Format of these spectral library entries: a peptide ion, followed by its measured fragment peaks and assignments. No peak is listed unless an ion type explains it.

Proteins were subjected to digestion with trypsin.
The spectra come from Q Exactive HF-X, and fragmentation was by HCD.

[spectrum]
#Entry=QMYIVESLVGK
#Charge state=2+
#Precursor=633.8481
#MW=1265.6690
# m/z (Th), int (%), Annotation
101.073, 12, a1
129.104, 25, y1-H2O
136.078, 100, Imm-Y
147.115, 18, y1
185.167, 54, int(IV-CO)
204.137, 47, y2
213.163, 22, int(IV)
232.115, 25, a2
242.099, 21, b2-H2O
260.110, 20, b2
303.207, 22, y3
406.148, 22, b3-NH3
423.176, 17, b3
429.242, 10, int(IVES)
503.326, 19, y5
519.234, 11, b4-NH3
624.845, 59, p-H2O^2+
731.439, 67, y7
844.524, 23, y8
1007.588, 33, y9
Reliability: very high

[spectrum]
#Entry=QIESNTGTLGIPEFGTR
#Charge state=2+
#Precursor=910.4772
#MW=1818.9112
# m/z (Th), int (%), Annotation
143.120, 16, int(LG-CO)
171.115, 6, int(LG)
175.121, 5, y1
202.085, 5, int(SN)
214.158, 24, a2
225.126, 6, b2-NH3
242.153, 13, b2
333.192, 7, y3
353.187, 6, b3-H2O
354.171, 6, b3-NH3
371.197, 8, b3
480.262, 10, y4
656.297, 9, b6-NH3
706.361, 100, y6
819.447, 9, y7
876.468, 36, y8
901.471, 27, p-H2O^2+
989.555, 13, y9
1090.604, 8, y10
1147.626, 21, y11
1248.670, 12, y12
1362.717, 6, y13
1449.750, 13, y14
1578.806, 12, y15
Reliability: very high

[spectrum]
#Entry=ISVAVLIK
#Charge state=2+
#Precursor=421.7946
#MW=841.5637
# m/z (Th), int (%), Annotation
129.104, 14, y1-H2O
130.088, 8, y1-NH3
143.120, 23, int(VA-CO)
147.115, 20, y1
171.115, 21, int(VA)
173.131, 43, a2
183.115, 6, b2-H2O
201.126, 34, b2
258.148, 12, int(SVA)
260.200, 20, y2
270.184, 12, int(VAV)
282.185, 6, b3-H2O
284.201, 24, int(AVL)
357.216, 18, int(SVAV)
373.285, 20, y3
383.270, 14, int(VAVL)
397.286, 8, int(AVLI)
452.292, 12, b5-H2O
470.303, 17, b5
472.356, 12, y4
543.394, 34, y5
642.463, 51, y6
729.496, 100, y7
Reliability: very high

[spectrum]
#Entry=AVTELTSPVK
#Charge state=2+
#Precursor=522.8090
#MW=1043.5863
# m/z (Th), int (%), Annotation
102.057, 10, Imm-E
129.104, 22, y1-H2O
130.088, 10, y1-NH3
143.120, 100, a2
147.115, 23, y1
171.115, 41, b2
173.131, 20, int(VT-CO)
201.126, 14, int(VT)
203.105, 17, int(TE-CO)
231.101, 26, int(TE)
343.238, 28, y3
513.804, 11, p-H2O^2+
531.322, 27, y5
644.406, 50, y6
773.452, 25, y7
874.499, 92, y8
Reliability: very high